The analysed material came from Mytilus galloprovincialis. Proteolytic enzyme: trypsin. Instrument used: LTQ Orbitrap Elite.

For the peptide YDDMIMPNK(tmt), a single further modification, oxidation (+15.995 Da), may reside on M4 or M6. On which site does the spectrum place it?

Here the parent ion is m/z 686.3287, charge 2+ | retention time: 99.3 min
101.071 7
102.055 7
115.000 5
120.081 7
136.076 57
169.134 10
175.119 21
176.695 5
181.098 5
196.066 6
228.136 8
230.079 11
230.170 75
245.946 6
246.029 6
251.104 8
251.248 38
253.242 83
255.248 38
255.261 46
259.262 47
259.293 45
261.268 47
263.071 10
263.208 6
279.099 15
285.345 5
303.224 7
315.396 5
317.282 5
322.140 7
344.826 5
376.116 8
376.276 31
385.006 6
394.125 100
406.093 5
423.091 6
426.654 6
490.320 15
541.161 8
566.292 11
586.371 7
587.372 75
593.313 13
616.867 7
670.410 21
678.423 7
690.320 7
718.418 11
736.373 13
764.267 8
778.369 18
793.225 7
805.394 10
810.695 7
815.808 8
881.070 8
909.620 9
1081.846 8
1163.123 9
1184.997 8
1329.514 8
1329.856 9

The site is M4, and the peptide is written YDDM(ox)IMPNK(tmt). The site that agrees with b4 at 541.161 and y4 at 718.418 is M4 and not M6.

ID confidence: probable
Fragment annotation: 136.076 Y immonium, 230.170 cleaved tag, 251.104 a2, 279.099 b2, 376.116 b3-H2O, 376.276 y1, 394.125 b3, 490.320 y2, 541.161 b4, 587.372 y3, 718.418 y4